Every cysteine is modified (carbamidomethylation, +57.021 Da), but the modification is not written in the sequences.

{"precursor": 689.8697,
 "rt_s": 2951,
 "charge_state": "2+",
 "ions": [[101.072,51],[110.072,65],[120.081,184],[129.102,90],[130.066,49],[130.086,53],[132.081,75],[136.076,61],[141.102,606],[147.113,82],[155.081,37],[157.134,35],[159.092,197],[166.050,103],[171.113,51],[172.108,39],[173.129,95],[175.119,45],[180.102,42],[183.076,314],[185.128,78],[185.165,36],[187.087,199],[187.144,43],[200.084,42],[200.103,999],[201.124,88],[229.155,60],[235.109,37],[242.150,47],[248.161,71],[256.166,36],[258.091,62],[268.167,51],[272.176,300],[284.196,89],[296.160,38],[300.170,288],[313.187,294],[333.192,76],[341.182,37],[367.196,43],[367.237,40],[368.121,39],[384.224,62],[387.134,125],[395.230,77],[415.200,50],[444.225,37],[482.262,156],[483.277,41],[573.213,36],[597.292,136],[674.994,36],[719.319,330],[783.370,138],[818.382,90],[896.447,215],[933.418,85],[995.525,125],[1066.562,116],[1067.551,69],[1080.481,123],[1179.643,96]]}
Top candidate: AQLAVLWDSFTK
Match confidence: high, 99%
PTMs: none; Theoretical neutral mass: 1377.7293 Da; Cleavages seen: 10 of 11; From protein: Apolipoprotein A-IV (LOC106569632, A0A1S3M1D4); Position in protein: 241-252; Organism: Salmo salar; Observed mass: 1377.725 Da
Peaks accounted for:
* 101.072 = imm(Q)
* 120.081 = imm(F)
* 129.102 = y(1)-H2O
* 130.086 = y(1)-NH3
* 147.113 = y(1)
* 157.134 = internal LA-CO
* 159.092 = imm(W)
* 171.113 = internal AV
* 172.108 = a(2)
* 183.076 = b(2)-NH3
* 185.128 = internal LA
* 200.103 = b(2)
* 235.109 = internal SF
* 242.150 = internal QL
* 248.161 = y(2)
* 272.176 = internal LW-CO
* 284.196 = internal LAV
* 296.160 = b(3)-NH3
* 300.170 = internal LW
* 313.187 = b(3)
* 367.196 = b(4)-NH3
* 384.224 = b(4)
* 395.230 = y(3)
* 415.200 = internal LWD
* 482.262 = y(4)
* 597.292 = y(5)
* 783.370 = y(6)
* 896.447 = y(7)
* 995.525 = y(8)
* 1066.562 = y(9)
* 1179.643 = y(10)

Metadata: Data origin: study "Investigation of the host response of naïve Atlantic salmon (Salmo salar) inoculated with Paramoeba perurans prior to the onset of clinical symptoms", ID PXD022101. Species: Salmo salar. Experimental condition: material: blood serum. Digest: trypsin. Instrument: Q Exactive; fragmentation: HCD.